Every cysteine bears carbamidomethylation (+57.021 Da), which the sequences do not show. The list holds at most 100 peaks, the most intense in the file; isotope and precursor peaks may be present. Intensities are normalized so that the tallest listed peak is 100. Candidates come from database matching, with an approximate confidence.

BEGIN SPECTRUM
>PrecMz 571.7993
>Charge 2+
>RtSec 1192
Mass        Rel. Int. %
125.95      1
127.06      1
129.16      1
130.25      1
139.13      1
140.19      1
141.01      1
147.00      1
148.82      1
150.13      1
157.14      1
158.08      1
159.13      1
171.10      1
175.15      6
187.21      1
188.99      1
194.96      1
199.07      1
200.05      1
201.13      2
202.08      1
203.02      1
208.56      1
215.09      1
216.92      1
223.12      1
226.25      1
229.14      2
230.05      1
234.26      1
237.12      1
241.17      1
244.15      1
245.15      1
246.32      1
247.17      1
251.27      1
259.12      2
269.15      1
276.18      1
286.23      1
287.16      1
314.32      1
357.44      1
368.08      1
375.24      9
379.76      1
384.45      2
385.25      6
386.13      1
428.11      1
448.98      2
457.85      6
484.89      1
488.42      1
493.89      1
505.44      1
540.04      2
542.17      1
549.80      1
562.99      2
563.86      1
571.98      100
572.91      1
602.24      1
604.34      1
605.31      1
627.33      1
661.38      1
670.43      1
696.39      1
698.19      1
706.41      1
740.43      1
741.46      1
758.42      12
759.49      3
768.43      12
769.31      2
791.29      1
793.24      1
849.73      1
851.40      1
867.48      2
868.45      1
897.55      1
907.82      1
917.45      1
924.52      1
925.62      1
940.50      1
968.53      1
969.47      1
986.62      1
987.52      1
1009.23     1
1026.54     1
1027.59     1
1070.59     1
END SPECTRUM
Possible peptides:
* VERPGGGDVTR | almost certain, 99%
Modified residues: none | Calculated monoisotopic mass: 1141.5840 Da | Precursor error: +0.1 ppm | Matched intensity: 37% | Bonds covered: 7 of 10 | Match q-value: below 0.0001 | From protein: Formyl-CoA:oxalate CoA-transferase (frc, I7G1A9) | Protein positions: 61-71 | Observed mass: 1141.584 Da
Marked peaks: 157.14: y1-H2O+ | 158.08: y1-NH3+ | 175.15: y1+ | 201.13: a2+ | 229.14: b2+ | 259.12: y2-NH3+ | 276.18: y2+ | 375.24: y3+ | 379.76: y8++ | 385.25: b3+ | 386.13: b3+ M+1 | 448.98: y9-H2O++ | 457.85: y9++ | 562.99: parent-H2O++ | 604.34: y6+ | 661.38: y7+ | 741.46: y8-NH3+ | 758.42: y8+ | 759.49: y8+ M+1 | 768.43: b8+ | 769.31: b8+ M+1 | 867.48: b9+ | 868.45: b9+ M+1 | 897.55: y9-NH3+ | 940.50: a10+ | 968.53: b10+ | 969.47: b10+ M+1 | 1026.54: y10-NH3+

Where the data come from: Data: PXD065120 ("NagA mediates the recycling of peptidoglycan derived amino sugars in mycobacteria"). Sampled organism(s): Mycolicibacterium smegmatis. enzyme=trypsin. Data acquired on Orbitrap Fusion. Expect fragment mass errors of up to 0.5 m/z.